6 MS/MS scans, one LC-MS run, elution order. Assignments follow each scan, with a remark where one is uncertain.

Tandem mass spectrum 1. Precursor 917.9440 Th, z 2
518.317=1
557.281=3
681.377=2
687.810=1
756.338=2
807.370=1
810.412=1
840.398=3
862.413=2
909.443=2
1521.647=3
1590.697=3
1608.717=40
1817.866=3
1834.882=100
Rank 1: LLPHGYEGQGPEHSSAR (very high)
Mods: none; Matched intensity: 95%; Residues whose order the peaks leave open: G8-Q9, G10-E12, H13-R17
Fragment assignments: 1834.88 p, 1608.72 y15, 840.40 y8, 1590.70 y15-H2O, 557.28 y5, 909.44 p-NH3++, 756.34 y14++, 681.38 b6, 687.81 y13++, 518.32 b5, 810.41 b7

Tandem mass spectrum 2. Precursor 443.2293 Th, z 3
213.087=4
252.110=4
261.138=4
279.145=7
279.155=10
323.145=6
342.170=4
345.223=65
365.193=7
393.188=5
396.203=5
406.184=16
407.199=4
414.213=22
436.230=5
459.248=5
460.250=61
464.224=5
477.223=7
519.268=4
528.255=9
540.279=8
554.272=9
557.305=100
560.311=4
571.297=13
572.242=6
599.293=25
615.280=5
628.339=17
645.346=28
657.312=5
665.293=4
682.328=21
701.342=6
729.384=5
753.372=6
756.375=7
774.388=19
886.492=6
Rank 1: YIHNATAPDLGR (very high)
Mods: none; Matched intensity: 71%; Residues whose order the peaks leave open: Y1-H3, L10-R12
Fragment assignments: 557.31 y5, 345.22 y3, 460.25 y4, 599.29 b5, 414.21 b3, 682.33 b6-H2O, 628.34 y6, 571.30 a5, 279.16 y5++, 528.26 b4, 540.28 y5-NH3, 365.19 y7++, 323.15 HNA internal, 753.37 b7-H2O, 436.23 IHNA internal, 729.38 y7, 396.20 b3-H2O, 213.09 PD internal, 252.11 HN internal

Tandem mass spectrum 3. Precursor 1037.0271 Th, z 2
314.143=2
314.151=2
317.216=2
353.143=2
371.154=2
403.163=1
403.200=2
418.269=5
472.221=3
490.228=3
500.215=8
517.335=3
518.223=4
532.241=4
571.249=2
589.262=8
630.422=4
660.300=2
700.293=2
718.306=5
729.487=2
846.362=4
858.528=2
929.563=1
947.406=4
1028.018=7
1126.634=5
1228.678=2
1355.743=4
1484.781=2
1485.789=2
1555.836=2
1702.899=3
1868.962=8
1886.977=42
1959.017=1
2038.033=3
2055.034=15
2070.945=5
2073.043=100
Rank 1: DAPSFAEQTNT[-18.0106]AEVLVTGIK (high)
Mods: dehydration on T11; Matched intensity: 88%; Residues whose order the peaks leave open: D1-A2, P3-S4, N10-T11, G18-K20
Fragment assignments: 2073.04 p, 1886.98 y18, 500.22 b5-H2O, 589.26 b6, 1868.96 y18-H2O, 1028.02 p-H2O++, 718.31 b7, 1126.63 y11, 418.27 y4, 1355.74 y13, 630.42 y6, 947.41 b9, 518.22 b5, 532.24 PSFAE internal, 846.36 b8, 1702.90 y16, 517.34 y5, 490.23 a5, 660.30 PSFAEQ internal, 700.29 b7-H2O, 403.20 APSF internal, 1485.79 y14 M+1, 353.14 b4-H2O, 1484.78 y14, 858.53 y8, 571.25 b6-H2O, 317.22 y3, 729.49 y7, 1555.84 y15, 371.15 b4, 929.56 y9

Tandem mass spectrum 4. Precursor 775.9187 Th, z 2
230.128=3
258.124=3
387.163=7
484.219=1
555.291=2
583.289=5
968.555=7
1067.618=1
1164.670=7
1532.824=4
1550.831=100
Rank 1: QFE[-18.0106]PVPQLLENVR (very low)
Fragment assignments: 1550.83 p, 968.56 y8, 387.16 b3, 1164.67 y10, 583.29 b5, 258.12 b2-H2O, 555.29 a5, 1067.62 y9, 484.22 b4

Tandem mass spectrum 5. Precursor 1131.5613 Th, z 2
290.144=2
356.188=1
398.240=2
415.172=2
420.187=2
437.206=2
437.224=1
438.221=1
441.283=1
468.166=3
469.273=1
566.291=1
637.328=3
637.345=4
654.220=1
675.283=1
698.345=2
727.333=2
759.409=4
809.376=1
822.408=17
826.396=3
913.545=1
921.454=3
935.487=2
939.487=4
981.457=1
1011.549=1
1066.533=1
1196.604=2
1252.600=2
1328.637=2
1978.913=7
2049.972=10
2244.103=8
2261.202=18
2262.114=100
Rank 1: VIAGGAN[+0.9840]NQLADAMIGQTVFDR (moderate) or VIAGGANN[+0.9840]QLADAMIGQTVFDR (very low)
Fragment assignments, taking the likeliest candidate: 2262.11 p, 822.41 y7, 2049.97 y20, 1978.91 y19, 939.49 b10, 826.40 b9, 637.33 y5, 935.49 y8, 1196.60 b13, 437.21 y3, 1252.60 y11, 290.14 y2, 398.24 b5, 698.35 b8, 420.19 y3-NH3, 566.29 b7-H2O, 441.28 a6, 469.27 b6, 1066.53 y9, 809.38 b9-NH3, 981.46 y19-NH3++

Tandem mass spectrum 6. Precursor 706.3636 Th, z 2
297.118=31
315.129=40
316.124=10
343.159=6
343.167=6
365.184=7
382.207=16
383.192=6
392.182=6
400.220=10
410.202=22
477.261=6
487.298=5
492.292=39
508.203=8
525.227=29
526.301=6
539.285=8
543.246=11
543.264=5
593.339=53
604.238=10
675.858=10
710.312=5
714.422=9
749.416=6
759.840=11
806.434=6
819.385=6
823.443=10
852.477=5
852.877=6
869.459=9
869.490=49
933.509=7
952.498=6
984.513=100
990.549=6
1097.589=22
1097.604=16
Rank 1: Q[+0.9840]ANIDYLTAFVR (moderate) or QAN[+0.9840]IDYLTAFVR (very low)
Fragment assignments, taking the likeliest candidate: 984.51 y8, 593.34 y5, 869.49 y7, 315.13 b3, 492.29 y4, 297.12 b3-H2O, 525.23 b5-H2O, 410.20 b4-H2O, 1097.60 y9, 343.16 NID internal, 392.18 IDY internal, 819.39 b7

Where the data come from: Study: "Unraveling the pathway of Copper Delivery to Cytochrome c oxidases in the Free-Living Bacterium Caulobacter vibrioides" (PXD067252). Sampled organism(s): Caulobacter vibrioides NA1000. The study examines how Caulobacter vibrioides delivers copper to its aa3-type and cbb3-type cytochrome c oxidases, including the roles of the FixI ATPase, the PccA chaperone, CtaG and the outer membrane receptor TccA. Label-free proteomics compared whole-cell proteomes of wild type and Cu-trafficking or oxidase mutants, and of cells grown aerobically or microaerobically in PYE medium. Experimental condition: strain: NA1000; material: whole cells. Digest: trypsin. Acquired on timsTOF Pro.